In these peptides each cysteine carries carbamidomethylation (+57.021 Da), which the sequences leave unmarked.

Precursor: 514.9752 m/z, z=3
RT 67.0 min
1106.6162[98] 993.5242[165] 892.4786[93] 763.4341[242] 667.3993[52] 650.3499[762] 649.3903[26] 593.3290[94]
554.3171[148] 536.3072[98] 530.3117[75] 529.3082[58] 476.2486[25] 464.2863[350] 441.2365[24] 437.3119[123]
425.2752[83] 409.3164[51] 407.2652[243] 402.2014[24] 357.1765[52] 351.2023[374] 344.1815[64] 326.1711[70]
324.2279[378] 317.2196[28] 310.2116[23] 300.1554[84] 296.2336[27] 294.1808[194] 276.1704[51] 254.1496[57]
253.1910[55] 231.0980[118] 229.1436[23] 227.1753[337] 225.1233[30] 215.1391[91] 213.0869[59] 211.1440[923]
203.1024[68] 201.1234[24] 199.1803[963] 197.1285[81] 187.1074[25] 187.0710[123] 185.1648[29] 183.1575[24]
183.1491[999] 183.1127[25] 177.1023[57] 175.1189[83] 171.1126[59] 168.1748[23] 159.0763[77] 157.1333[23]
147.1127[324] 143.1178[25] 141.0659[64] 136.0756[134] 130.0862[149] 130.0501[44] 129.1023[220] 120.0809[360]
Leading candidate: LLPIITELGELGFK - 0.99
PTMs: none | Elemental formula: C74H123N15O20 | Calculated monoisotopic mass: 1541.9069 Da | Mass error: -2.0 ppm | Share of listed intensity explained: 86% | Cleavages seen: 12 of 13 | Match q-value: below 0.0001 | Species: Aliivibrio salmonicida | Measured neutral mass: 1541.904 Da | Stretches of unproven order: none
Labelled peaks: 147.11: y1; 294.18: y2; 351.20: y3; 464.29: y4; 593.33: y5; 650.35: y6; 763.43: y7; 892.48: y8; 993.52: y9; 1106.62: y10; 227.18: b2; 324.23: b3; 437.31: b4; 129.10: y1-H2O; 130.09: y1-NH3; 276.17: y2-H2O; 199.18: a2; 296.23: a3; 409.32: a4; 143.12: internal-LG-CO; 159.08: internal-GE-CO; 171.11: internal-LG; 183.15: internal-LP-CO; 187.07: internal-GE; 197.13: internal-IT-H2O; 203.10: internal-TE-CO; 211.14: internal-LP; 213.09: internal-TE-H2O; 215.14: internal-IT; 231.10: internal-TE; 300.16: internal-ELG; 326.17: internal-ITE-H2O; 344.18: internal-ITE; 357.18: internal-GELG; 425.28: internal-PIIT; 554.32: internal-PIITE; 667.40: internal-PIITEL; 120.08: immonium F

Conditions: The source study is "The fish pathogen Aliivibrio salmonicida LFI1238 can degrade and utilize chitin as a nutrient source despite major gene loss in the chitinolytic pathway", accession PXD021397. Biological source: Aliivibrio salmonicida LFI1238. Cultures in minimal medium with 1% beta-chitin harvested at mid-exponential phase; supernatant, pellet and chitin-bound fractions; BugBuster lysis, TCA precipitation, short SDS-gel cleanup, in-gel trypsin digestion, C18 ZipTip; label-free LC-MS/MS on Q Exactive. Sample details: strain: LFI1238; medium: minimal medium with 1% beta-chitin as sole carbon source; time: mid-exponential phase. The enzyme used for digestion was trypsin. MS instrument: Q Exactive | fragmentation: HCD.